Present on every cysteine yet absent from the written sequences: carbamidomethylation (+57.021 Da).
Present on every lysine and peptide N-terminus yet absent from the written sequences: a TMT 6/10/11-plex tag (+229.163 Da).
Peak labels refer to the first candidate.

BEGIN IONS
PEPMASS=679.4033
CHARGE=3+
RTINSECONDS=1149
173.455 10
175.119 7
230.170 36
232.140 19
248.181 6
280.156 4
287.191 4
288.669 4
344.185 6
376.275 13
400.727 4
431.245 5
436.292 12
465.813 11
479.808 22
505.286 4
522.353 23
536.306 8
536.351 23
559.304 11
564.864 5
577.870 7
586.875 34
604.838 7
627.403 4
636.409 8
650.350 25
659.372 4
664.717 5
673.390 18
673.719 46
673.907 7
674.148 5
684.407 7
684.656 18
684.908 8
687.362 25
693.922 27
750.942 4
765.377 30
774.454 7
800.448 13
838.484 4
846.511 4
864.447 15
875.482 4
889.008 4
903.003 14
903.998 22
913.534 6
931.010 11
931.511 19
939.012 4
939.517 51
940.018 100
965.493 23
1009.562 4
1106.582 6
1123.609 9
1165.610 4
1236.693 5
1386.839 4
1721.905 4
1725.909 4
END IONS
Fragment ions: intact tag = 230.170; b1 = 287.191; y1 = 376.275; b4^2+ = 436.292; b5^2+ = 479.808; y2 = 536.306; b6^2+ = 536.351; b7-H2O^2+ = 577.870; b7^2+ = 586.875; b8-H2O^2+ = 627.403; b8^2+ = 636.409; y3 = 650.350; precursor-H2O^3+ = 673.390; precursor-NH3^3+ = 673.719; b9^2+ = 693.922; b10^2+ = 750.942; y4 = 765.377; y5 = 864.447; y6 = 965.493; y8 = 1165.610; b9 = 1386.839
Candidate: GKINSITVDNCK
Confidence: high, 90%
Mods: only the fixed ones | Formula: C79[13C]12H157N20[15N]3O26S | Theoretical neutral mass: 2035.1704 Da | Mass error: +8.6 ppm | Matched intensity: 42% | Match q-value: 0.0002 | Observed mass: 2035.188 Da | Order not shown by the fragments: K2-N4

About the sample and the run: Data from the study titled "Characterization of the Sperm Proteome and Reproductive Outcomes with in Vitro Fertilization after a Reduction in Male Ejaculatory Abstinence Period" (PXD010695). This sample is of Homo sapiens origin. The sample: material: sperm from semen; clinical group: normal. Proteins were proteolysed with trypsin. How were the spectra acquired? On Orbitrap Fusion, using HCD.